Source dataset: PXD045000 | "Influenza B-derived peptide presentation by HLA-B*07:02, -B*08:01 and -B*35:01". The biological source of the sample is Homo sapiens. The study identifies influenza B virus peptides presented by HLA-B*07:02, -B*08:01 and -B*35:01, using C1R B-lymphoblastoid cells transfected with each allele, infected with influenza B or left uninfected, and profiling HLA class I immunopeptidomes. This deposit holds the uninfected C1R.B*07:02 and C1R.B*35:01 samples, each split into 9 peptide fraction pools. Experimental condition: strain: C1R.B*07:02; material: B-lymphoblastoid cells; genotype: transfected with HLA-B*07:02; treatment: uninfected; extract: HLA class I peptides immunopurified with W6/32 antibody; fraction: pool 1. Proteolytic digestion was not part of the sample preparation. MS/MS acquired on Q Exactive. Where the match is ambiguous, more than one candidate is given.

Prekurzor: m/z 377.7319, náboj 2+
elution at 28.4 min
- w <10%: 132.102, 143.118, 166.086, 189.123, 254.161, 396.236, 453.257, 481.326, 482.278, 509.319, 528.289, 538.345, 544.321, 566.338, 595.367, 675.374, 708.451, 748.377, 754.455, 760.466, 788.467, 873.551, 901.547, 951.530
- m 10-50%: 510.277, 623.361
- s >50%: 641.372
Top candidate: LPRQAGL - toss-up, 50%; LPRAGAGL - long shot, 30%
The fragments do not clearly separate these candidates.
Neutral mass: 753.449 Da
Ion assignments (best match): 132.10 (y1), 189.12 (y2), 254.16 (internal PR), 453.26 (internal PRQA), 510.28 (internal PRQAG), 538.35 (a5), 544.32 (y5), 566.34 (b5), 595.37 (a6), 623.36 (b6), 641.37 (y6), 754.46 (p)